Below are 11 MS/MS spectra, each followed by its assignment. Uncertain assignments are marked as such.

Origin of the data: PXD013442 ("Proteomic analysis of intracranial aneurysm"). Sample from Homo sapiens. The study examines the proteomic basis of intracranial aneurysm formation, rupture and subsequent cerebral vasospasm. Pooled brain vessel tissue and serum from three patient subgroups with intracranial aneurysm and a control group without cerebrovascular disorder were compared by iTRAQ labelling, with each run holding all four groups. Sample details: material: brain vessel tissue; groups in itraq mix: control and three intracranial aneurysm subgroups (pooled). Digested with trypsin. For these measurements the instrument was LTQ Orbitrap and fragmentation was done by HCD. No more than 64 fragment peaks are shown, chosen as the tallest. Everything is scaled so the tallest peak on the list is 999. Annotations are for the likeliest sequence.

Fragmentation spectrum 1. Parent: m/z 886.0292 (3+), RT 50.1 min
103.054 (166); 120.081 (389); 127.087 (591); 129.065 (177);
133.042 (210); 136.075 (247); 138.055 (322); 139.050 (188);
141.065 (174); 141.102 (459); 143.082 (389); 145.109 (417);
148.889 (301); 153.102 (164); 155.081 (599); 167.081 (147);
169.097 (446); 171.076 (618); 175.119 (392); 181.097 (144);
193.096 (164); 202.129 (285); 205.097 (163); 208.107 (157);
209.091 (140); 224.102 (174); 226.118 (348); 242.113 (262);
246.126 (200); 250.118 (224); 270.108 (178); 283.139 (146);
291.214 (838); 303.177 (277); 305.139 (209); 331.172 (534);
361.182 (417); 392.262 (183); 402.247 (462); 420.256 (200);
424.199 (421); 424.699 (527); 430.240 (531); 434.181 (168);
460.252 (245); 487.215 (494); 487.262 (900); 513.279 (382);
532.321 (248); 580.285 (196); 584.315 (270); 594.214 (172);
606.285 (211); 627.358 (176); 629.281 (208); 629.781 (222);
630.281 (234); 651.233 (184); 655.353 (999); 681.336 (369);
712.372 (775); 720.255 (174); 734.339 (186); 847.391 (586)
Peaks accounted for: {"133.042": "immonium C(cam)", "136.075": "immonium Y", "145.109": "intact tag", "291.214": "y1", "305.139": "b1", "402.247": "y2-H2O", "420.256": "y2", "434.181": "b2", "580.285": "y3", "594.214": "b3", "629.281": "y10^2+", "629.781": "y10^2+ isotope", "630.281": "y10^2+ 2nd isotope", "651.233": "b4", "681.336": "y4", "720.255": "b5-H2O"}
Interpretation: (itraq4)-C(cam)EC(cam)GSC(cam)VC(cam)IQPGSYGDTC(cam)EK(itraq4) selected as M+1
Confidence in the match: tentative
Close rivals: (itraq4)-C(cam)EC(cam)GSC(cam)VC(cam)IQ(deam)PGSYGDTC(cam)EK(itraq4) (speculative)
Deamidation and a 13C precursor both add about 1 Da.

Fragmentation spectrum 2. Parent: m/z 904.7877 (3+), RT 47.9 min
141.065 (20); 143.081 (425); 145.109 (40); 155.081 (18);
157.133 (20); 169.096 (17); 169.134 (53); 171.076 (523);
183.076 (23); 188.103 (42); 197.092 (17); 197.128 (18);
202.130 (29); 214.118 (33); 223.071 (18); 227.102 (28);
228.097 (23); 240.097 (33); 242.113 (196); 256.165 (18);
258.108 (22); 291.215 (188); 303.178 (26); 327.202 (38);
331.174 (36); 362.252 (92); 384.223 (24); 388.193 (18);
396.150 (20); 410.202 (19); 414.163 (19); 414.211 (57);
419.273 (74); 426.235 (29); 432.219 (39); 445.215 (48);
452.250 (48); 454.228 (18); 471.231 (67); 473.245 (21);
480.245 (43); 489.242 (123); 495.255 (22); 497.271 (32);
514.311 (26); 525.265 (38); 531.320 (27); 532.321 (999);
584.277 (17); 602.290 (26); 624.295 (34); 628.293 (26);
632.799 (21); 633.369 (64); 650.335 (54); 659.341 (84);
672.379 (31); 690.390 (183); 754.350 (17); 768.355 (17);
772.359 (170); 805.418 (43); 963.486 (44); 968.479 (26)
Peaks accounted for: {"143.081": "internal GP(ox)-CO", "145.109": "intact tag", "155.081": "internal GP", "169.134": "internal PV-CO", "171.076": "internal GP(ox)", "197.128": "internal PV", "202.130": "b1", "227.102": "internal P(ox)P(ox)", "240.097": "internal GSP(ox)-H2O", "242.113": "internal P(ox)GA", "258.108": "internal GSP(ox)", "291.215": "y1", "303.178": "a2", "331.174": "b2", "362.252": "y2", "414.211": "b3-H2O", "419.273": "y3", "432.219": "b3", "454.228": "internal PVGSP(ox)", "471.231": "b4-H2O", "473.245": "y9-H2O^2+", "480.245": "internal P(ox)P(ox)GPV", "489.242": "b4", "514.311": "y4-H2O", "525.265": "internal P(ox)GLP(ox)GA", "532.321": "y4", "584.277": "b5-H2O", "602.290": "b5", "633.369": "y5", "650.335": "y13-H2O^2+", "659.341": "y13^2+", "672.379": "y6-H2O", "690.390": "y6", "754.350": "b7-H2O", "772.359": "b7", "805.418": "y7", "963.486": "y9", "968.479": "b9"}
Interpretation: (itraq4)-GETGP(ox)P(ox)GPVGSP(ox)GLP(ox)GAIGTDGTP(ox)GAK(itraq4)
Confidence in the match: fair

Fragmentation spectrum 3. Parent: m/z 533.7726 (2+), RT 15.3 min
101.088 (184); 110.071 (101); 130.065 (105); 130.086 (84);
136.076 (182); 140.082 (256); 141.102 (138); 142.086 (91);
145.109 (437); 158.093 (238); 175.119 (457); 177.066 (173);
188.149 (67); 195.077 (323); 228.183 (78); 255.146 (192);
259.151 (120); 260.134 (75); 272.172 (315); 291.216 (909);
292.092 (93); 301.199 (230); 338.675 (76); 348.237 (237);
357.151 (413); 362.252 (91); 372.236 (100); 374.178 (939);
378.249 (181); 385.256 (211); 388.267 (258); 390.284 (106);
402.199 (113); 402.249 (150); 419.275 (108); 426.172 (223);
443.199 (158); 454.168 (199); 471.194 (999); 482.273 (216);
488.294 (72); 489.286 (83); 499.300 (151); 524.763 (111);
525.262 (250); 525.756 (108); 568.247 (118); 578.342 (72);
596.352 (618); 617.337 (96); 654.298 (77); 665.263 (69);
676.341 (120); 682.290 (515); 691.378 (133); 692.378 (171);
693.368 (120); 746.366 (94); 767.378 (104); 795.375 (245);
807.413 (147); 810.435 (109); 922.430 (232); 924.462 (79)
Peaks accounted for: {"145.109": "intact tag", "158.093": "y1-NH3", "175.119": "y1", "255.146": "y2-NH3", "260.134": "b1", "272.172": "y2", "357.151": "b2", "385.256": "y3", "443.199": "a3", "454.168": "b3-NH3", "471.194": "b3", "482.273": "y4-NH3", "499.300": "y4", "524.763": "parent-H2O^2+", "525.262": "parent-NH3^2+", "568.247": "b4", "596.352": "y5", "654.298": "a5", "665.263": "b5-NH3", "682.290": "b5", "693.368": "y6-NH3", "767.378": "a6", "795.375": "b6", "807.413": "y7"}
Interpretation: (itraq4)-DD(-h2o)NPNLPR
Confidence in the match: good
Elemental formula: C42[13C]3H71N14[15N]O15
Calculated mass: 1065.5325 Da
Cleavages seen: 7 of 7
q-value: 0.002

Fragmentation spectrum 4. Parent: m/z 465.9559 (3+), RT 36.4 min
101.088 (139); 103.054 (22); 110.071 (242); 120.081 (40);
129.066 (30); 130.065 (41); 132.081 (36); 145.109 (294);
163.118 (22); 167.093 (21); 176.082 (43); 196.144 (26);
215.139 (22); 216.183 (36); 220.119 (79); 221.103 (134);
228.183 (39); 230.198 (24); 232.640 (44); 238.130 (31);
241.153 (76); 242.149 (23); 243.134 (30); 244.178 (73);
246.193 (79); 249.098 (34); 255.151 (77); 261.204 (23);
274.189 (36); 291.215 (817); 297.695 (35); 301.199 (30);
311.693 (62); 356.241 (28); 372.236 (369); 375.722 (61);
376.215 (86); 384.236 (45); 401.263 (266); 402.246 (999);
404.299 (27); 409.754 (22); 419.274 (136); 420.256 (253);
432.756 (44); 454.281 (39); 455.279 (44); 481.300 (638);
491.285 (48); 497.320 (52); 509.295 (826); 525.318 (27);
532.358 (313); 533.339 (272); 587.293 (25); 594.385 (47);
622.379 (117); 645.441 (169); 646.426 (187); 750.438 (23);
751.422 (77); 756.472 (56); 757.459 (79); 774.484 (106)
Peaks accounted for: {"110.071": "immonium H", "145.109": "intact tag", "215.139": "internal IQ(deam)-CO", "216.183": "a1", "242.149": "internal LQ", "243.134": "internal IQ(deam)", "244.178": "b1", "255.151": "b3^2+", "274.189": "y1-NH3", "291.215": "y1", "311.693": "b4^2+", "372.236": "b2", "376.215": "b5^2+", "401.263": "y2-H2O", "402.246": "y2-NH3", "419.274": "y2", "432.756": "b6^2+", "481.300": "a3", "491.285": "b3-H2O", "509.295": "b3", "532.358": "y3", "594.385": "a4", "622.379": "b4", "645.441": "y4", "751.422": "b5", "757.459": "y5-NH3", "774.484": "y5"}
Interpretation: (itraq4)-VQHIQ(deam)LLQK(itraq4)
Confidence in the match: good
Elemental formula: C58[13C]6H110N16[15N]2O16
Calculated mass: 1394.8489 Da
Cleavages seen: 8 of 8
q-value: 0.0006

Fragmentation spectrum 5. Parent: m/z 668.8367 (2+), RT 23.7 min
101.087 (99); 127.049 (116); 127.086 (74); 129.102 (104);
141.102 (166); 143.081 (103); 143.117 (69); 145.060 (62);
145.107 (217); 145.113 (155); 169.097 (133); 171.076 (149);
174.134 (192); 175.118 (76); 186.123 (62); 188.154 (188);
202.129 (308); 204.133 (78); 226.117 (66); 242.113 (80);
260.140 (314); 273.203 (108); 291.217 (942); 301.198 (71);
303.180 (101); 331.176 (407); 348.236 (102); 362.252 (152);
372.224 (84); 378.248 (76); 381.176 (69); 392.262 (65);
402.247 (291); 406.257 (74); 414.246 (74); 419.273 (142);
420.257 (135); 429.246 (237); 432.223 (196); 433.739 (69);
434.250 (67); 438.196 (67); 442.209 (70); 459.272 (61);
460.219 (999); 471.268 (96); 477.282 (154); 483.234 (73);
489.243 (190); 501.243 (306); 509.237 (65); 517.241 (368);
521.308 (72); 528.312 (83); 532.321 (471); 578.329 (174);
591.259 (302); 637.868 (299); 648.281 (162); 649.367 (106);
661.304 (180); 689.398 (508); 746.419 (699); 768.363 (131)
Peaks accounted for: {"260.140": "b1", "273.203": "y1-H2O", "291.217": "y1", "303.180": "a2", "331.176": "b2", "432.223": "a3", "442.209": "b3-H2O", "459.272": "y2-H2O", "460.219": "b3", "477.282": "y2", "578.329": "y3", "591.259": "b4", "649.367": "y4", "746.419": "y5"}
Interpretation: (itraq4)-DAEMPATE(cam)K(itraq4)
Confidence in the match: fair

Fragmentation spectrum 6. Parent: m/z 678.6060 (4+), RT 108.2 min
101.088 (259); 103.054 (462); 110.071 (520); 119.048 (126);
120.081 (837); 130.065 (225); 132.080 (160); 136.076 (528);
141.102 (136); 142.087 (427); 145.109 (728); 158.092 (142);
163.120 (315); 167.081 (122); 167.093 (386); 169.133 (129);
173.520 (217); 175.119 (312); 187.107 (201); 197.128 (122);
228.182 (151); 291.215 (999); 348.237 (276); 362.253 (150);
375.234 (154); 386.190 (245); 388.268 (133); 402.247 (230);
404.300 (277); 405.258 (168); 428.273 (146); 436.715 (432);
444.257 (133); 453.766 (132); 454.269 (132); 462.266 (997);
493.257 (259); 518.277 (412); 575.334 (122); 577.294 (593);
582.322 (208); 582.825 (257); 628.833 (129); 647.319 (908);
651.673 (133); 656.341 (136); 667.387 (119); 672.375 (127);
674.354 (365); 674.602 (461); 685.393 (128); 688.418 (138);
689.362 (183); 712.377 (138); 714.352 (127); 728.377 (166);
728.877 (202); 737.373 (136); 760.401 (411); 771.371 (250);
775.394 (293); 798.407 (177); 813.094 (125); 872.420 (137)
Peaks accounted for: {"110.071": "immonium H", "136.076": "immonium Y", "145.109": "intact tag", "158.092": "y1-NH3", "175.119": "y1", "375.234": "y3", "386.190": "y6^2+", "436.715": "y7^2+", "444.257": "y4-H2O", "462.266": "y4", "493.257": "y8^2+", "518.277": "b3", "577.294": "y5", "582.322": "b7^2+", "582.825": "b7^2+ isotope", "628.833": "y11^2+", "647.319": "b4", "674.354": "parent-NH3^4+", "674.602": "parent-NH3^4+ isotope", "712.377": "b15^3+", "728.377": "b9^2+", "728.877": "b9^2+ isotope", "760.401": "b5", "771.371": "y6", "798.407": "b11-H2O^2+", "872.420": "y7"}
Interpretation: (itraq4)-MLEEIMK(itraq4)YEASILTH(cam)DSSIR
Confidence in the match: fair

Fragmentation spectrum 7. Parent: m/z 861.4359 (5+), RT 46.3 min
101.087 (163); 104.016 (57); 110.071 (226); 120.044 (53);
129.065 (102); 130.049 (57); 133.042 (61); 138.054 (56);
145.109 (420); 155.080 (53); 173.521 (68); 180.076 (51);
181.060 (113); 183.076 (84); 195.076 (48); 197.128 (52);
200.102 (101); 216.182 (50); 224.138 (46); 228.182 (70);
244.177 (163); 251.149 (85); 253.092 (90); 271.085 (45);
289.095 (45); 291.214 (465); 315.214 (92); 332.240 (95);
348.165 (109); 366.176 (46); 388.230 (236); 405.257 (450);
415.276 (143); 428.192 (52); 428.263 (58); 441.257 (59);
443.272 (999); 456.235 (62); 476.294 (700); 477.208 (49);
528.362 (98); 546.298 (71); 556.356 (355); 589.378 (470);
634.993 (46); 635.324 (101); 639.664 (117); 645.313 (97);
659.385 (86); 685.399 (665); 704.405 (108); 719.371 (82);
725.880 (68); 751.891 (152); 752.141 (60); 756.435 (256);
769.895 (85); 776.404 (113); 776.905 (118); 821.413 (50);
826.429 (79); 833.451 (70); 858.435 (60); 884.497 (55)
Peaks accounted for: no assignments
Interpretation: unassigned

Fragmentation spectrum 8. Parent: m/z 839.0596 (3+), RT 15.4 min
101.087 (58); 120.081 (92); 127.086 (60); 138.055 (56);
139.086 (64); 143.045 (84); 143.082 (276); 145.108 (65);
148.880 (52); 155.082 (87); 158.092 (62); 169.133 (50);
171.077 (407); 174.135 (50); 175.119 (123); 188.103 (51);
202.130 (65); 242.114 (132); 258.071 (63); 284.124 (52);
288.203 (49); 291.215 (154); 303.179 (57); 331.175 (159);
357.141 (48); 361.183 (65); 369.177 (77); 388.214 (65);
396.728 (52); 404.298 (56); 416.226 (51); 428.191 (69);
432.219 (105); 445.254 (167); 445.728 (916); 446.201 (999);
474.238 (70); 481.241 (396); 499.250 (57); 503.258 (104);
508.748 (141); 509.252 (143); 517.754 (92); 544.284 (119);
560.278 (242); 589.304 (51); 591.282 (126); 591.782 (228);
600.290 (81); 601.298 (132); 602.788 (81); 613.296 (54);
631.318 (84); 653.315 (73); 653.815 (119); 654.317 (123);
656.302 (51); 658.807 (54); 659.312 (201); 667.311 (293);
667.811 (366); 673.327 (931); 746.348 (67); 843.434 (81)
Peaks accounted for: {"127.086": "internal PG-CO", "143.082": "internal AA", "145.108": "intact tag", "155.082": "internal PG", "158.092": "y1-NH3", "171.077": "internal P(ox)G", "174.135": "a1", "175.119": "y1", "202.130": "b1", "242.114": "internal P(ox)GA", "284.124": "internal GEP", "303.179": "a2", "331.175": "b2", "361.183": "y3", "388.214": "b5^2+", "428.191": "b3-H2O", "432.219": "y4", "445.254": "internal DGK(itraq4)", "445.728": "b6^2+", "446.201": "b3", "474.238": "b7^2+", "503.258": "y5", "508.748": "b8-H2O^2+", "509.252": "b8-H2O^2+ isotope", "517.754": "b8^2+", "560.278": "y6", "602.788": "b10^2+", "656.302": "y7-NH3", "667.311": "b11^2+", "667.811": "b11^2+ isotope", "673.327": "y7", "843.434": "y9"}
Interpretation: (itraq4)-GEDGK(itraq4)DGSP(ox)GEPGANGLP(ox)GAAGER
Confidence in the match: speculative

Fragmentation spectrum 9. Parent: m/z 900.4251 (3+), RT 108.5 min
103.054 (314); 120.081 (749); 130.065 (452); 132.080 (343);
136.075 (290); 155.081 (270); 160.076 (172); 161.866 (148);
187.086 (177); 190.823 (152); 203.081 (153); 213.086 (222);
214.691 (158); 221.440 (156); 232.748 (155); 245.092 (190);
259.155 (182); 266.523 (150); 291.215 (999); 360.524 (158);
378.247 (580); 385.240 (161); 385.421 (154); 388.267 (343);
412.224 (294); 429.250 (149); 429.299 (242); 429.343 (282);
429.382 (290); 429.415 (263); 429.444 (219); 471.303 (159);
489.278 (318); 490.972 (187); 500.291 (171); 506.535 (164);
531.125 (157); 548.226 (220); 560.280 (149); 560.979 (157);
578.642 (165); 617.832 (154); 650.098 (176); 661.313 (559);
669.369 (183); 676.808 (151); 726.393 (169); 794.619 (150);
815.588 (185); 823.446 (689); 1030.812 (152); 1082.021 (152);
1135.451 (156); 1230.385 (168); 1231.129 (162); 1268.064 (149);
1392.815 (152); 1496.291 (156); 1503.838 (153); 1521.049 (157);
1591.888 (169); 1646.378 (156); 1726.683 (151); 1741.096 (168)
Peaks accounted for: {"120.081": "immonium F", "136.075": "immonium Y", "259.155": "b1", "291.215": "y1", "378.247": "y2", "412.224": "y6^2+", "489.278": "y3-NH3", "548.226": "b3", "661.313": "b4", "669.369": "y4", "726.393": "y5", "823.446": "y6"}
Interpretation: (itraq4)-NEC(cam)LWTDMLSNFGYPGYQSK(itraq4) selected as M+1
Confidence in the match: good
Elemental formula: C115[13C]6H176N28[15N]2O36S2
Calculated mass: 2697.2447 Da
Cleavages seen: 8 of 19
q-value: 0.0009

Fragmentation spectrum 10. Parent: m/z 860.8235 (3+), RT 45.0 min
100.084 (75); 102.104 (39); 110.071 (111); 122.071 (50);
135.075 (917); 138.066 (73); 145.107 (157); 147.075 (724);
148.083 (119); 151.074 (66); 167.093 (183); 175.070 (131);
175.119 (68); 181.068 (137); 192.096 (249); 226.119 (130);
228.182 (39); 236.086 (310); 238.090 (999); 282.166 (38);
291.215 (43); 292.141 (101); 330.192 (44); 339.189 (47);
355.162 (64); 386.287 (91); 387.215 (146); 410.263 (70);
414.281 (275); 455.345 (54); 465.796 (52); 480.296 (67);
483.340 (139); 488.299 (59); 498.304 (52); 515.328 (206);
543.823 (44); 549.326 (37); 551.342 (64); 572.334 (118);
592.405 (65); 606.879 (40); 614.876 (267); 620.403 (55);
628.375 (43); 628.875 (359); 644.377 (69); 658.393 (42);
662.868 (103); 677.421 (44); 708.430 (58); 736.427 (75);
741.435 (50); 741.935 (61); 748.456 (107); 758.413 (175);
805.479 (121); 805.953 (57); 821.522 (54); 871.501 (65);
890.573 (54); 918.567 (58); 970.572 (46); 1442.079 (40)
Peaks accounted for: {"110.071": "immonium H", "175.119": "y1", "339.189": "b1", "498.304": "y4-NH3", "515.328": "y4", "543.823": "b6^2+", "549.326": "b3", "572.334": "b7^2+", "628.875": "b8^2+", "644.377": "y5", "662.868": "y11^2+", "741.435": "b10^2+", "741.935": "b10^2+ isotope", "758.413": "y6", "805.953": "b11^2+", "821.522": "b4", "871.501": "y7", "970.572": "y8"}
Interpretation: (itraq4)-H(cam)PIK(itraq4)HQGLPQEVLNENLLR
Confidence in the match: fair

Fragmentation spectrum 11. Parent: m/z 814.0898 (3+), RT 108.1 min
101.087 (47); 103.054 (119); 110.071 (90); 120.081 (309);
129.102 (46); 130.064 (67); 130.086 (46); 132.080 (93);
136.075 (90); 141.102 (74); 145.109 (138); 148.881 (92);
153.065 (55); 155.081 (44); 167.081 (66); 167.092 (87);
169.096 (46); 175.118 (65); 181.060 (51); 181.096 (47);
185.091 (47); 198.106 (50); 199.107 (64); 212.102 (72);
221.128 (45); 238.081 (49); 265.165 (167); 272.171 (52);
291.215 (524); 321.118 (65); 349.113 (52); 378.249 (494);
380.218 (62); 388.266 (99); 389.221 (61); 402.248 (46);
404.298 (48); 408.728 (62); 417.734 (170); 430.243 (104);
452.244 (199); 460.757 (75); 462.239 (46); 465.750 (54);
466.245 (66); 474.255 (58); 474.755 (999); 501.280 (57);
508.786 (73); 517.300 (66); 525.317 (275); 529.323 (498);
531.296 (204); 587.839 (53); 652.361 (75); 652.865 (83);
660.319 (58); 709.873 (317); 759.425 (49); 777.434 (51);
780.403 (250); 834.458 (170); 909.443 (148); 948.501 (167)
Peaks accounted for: {"120.081": "immonium F", "145.109": "intact tag", "265.165": "b3^2+", "291.215": "y1", "378.249": "y2", "380.218": "b5-H2O^2+", "389.221": "b5^2+", "408.728": "b6-H2O^2+", "417.734": "b6^2+", "465.750": "b7-H2O^2+", "466.245": "b7-NH3^2+", "474.755": "b7^2+", "525.317": "y3", "529.323": "b3", "531.296": "b8^2+", "587.839": "b9^2+", "652.361": "b10^2+", "652.865": "b10^2+ isotope", "709.873": "b11^2+", "759.425": "b5-H2O", "777.434": "b5", "780.403": "y6", "834.458": "b6", "909.443": "y7", "948.501": "b7"}
Interpretation: (itraq4)-RLDFTGNLIEDIED(-h2o)GTFSK(itraq4)
Confidence in the match: fair
Close rivals: (itraq4)-RLDFTGNLIEDIEDGT(-h2o)FSK(itraq4) (speculative)
Positional isomers that this scan does not fully resolve.